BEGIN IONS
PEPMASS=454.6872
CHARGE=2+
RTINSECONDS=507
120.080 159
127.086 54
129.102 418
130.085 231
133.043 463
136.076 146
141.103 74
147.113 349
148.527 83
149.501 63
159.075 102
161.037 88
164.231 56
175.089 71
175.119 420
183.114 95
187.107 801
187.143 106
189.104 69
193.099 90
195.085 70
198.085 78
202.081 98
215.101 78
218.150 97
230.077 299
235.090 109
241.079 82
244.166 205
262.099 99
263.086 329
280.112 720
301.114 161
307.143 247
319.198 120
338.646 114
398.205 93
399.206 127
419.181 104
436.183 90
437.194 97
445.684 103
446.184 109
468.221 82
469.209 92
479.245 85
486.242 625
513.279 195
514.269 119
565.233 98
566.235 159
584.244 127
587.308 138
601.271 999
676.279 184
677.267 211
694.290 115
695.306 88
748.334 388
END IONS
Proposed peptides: {"C[+57.0215]FDSSHR": "near certain, 98%"}
Modified residues: carbamidomethylation on C1
Elemental formula: C36H53N13O13S
Error: -0.9 ppm
Matched intensity: 38%
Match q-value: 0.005
From protein: Ectonucleotide pyrophosphatase/phosphodiesterase family member 3 (Enpp3, Q6DYE8)
Protein positions: 58-64
Taxon: Mus musculus
Measured neutral mass: 907.360 Da
Order taken from the database: S5-H6
Fragment matches: y5 601.271; a2 280.112; y4 486.242; a1 133.043; y1 175.119; y6 748.334; immonium F 120.080; y5-17 584.244; y3 399.206; prec-18^2+i 446.184; prec-18^2 445.684; y4-17 469.209

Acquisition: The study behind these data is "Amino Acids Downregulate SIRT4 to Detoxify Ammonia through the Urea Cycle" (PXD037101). The analysed material came from Mus musculus. The sample: material: liver; extract: carbamyl-lysine peptide immunoenrichment. The sample was digested using trypsin. The peptide ions were fragmented by HCD; the mass spectrometer was Orbitrap Fusion Lumos.